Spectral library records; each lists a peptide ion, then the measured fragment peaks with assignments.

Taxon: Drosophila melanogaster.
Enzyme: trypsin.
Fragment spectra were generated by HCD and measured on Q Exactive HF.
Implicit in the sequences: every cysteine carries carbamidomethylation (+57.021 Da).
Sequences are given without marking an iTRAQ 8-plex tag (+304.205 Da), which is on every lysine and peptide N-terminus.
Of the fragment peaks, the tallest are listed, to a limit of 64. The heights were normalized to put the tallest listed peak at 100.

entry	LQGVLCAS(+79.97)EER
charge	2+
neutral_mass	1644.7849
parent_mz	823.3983
{1243.606, 57}
{1131.508, 12}
{1130.526, 13} y10-H3PO4
{1113.469, 13}
{1002.450, 28} y9-H3PO4
{846.367, 9} y7-H3PO4
{767.974, 9}
{702.435, 10} b4
{603.371, 10} b3
{573.261, 11} y5-H3PO4
{546.350, 29} b2
{433.201, 9} y3
{418.291, 82} b1
{390.297, 12} a1
{348.250, 13}
{305.207, 33}
{304.159, 47} y2
{269.121, 8}
{223.199, 11}
{221.192, 9}
{219.192, 44}
{205.189, 9}
{203.182, 16}
{201.182, 84}
{190.308, 8}
{175.118, 100} y1
{166.100, 29}
{165.117, 9}
{163.109, 14}
{163.097, 13}
{162.093, 12}
{161.109, 23}
{159.103, 8}
{158.091, 8} y1-NH3
{155.069, 10}
{147.107, 34}
{145.108, 35}
{145.099, 15}
{143.100, 67}
{141.102, 15}
{141.092, 12}
{139.086, 12}
{136.075, 9}
{133.042, 11} Imm-C(cam)
{130.066, 7}
{112.512, 7}
{112.086, 12} Imm-R-NH3
{110.071, 13}
{109.173, 7}
{101.347, 7}
Posterior probability: 99%

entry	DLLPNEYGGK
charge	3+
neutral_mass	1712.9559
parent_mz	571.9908
{728.418, 1} y4
{646.401, 10} b3
{618.409, 2} a3
{580.353, 1}
{565.357, 7} y3
{533.319, 8} b2
{508.337, 3} y2
{451.313, 8} y1
{420.234, 12} b1
{376.243, 2}
{341.143, 4} internal-PNE
{339.196, 1}
{305.207, 4}
{274.200, 100}
{256.189, 15}
{230.076, 3}
{227.049, 1}
{223.199, 2}
{221.194, 2}
{219.192, 9}
{212.201, 2}
{212.102, 8}
{205.189, 3}
{203.183, 3}
{201.182, 12}
{188.109, 2}
{182.117, 5}
{175.118, 3}
{167.081, 2}
{166.101, 6}
{165.117, 3}
{163.110, 2}
{163.097, 3}
{161.110, 3}
{160.087, 2}
{158.080, 2}
{157.096, 2}
{149.116, 2}
{147.108, 4}
{145.109, 5}
{145.099, 2}
{143.100, 6}
{141.102, 3}
{141.092, 2}
{140.106, 4}
{139.086, 2}
{136.075, 15} Imm-Y
{129.102, 3}
{127.086, 3}
{110.071, 5}
{102.055, 3} Imm-E
{101.071, 1}
{100.112, 3}
Posterior probability: 99%

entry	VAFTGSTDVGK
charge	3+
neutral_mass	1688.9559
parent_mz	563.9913
{1083.537, 7} b8
{780.442, 6} b5
{731.376, 6}
{723.424, 13} b4
{722.420, 7} y4
{622.376, 30} b3
{607.400, 18} y3
{602.336, 8}
{594.385, 7} a3
{566.335, 6}
{508.332, 100} y2
{475.311, 69} b2
{451.310, 44} y1
{420.232, 6}
{404.274, 77} b1
{392.240, 35}
{376.280, 11} a1
{305.205, 31} tag ion
{290.150, 12}
{286.101, 6}
{268.090, 6}
{231.110, 7}
{228.095, 6}
{221.192, 16}
{219.191, 67}
{217.079, 7}
{210.085, 6}
{205.188, 12}
{203.181, 26}
{203.088, 13}
{201.181, 70}
{187.106, 13}
{175.117, 18}
{171.075, 19}
{166.100, 92}
{165.116, 14}
{163.109, 20}
{163.096, 42}
{162.093, 38}
{161.109, 18}
{161.079, 6}
{160.086, 31}
{159.101, 7}
{159.075, 7}
{158.079, 8}
{157.095, 5}
{153.064, 6}
{147.107, 23}
{145.108, 43}
{145.098, 17}
{143.099, 49}
{141.101, 13}
{141.091, 14}
{139.085, 7}
{136.075, 12}
{136.060, 16}
{133.085, 14}
{131.069, 7}
{129.101, 6}
{125.070, 5}
{110.070, 18}
{102.054, 24}
{101.070, 6}
{100.047, 6}
Posterior probability: 99%